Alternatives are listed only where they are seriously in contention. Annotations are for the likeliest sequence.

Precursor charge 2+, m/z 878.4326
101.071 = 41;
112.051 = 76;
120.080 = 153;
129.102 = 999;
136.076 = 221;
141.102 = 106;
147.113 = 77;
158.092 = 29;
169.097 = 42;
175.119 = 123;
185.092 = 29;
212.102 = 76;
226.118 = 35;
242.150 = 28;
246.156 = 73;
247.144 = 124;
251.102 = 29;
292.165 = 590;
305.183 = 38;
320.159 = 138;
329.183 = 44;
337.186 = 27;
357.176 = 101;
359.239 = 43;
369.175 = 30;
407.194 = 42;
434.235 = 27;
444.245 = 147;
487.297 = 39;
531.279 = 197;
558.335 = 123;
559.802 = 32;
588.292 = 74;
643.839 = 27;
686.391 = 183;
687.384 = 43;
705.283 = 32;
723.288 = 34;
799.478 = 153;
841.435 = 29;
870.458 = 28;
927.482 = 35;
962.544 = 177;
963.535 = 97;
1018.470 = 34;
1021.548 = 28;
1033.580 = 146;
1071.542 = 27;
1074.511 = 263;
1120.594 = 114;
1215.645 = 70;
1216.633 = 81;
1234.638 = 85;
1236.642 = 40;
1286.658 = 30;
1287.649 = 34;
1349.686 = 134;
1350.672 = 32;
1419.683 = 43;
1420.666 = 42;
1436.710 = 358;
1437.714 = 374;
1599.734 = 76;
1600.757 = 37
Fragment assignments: Imm-Q (101.071), a1 (129.102), Imm-Y (136.076), y1-NH3 (158.092), y1 (175.119), internal LQ (242.150), y2 (246.156), internal YS (251.102), a2 (292.165), b2 (320.159), y3 (359.239), b3 (407.194), y4 (487.297), y5 (558.335), y6 (686.391), b6-H2O (705.283), b6 (723.288), y7 (799.478), y8 (962.544), y9 (1033.580), y10 (1120.594), y11-H2O (1216.633), y11 (1234.638), y12 (1349.686), y13-NH3 (1419.683), y13 (1436.710), y13 13C (1437.714)
Candidate: [Carbamidomethyl]-VYSDNSAYLQAQLAR, 60%
Observed mass: 1754.851 Da

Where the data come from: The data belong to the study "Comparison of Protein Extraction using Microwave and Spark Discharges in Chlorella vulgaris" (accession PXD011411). Organism: Chlorella vulgaris. Conditions of this sample: material: whole cells; treatment: spark discharge; extract: pellet; time: directly processed. Protein cleavage by trypsin. Recorded with HCD fragmentation (instrument: Q Exactive).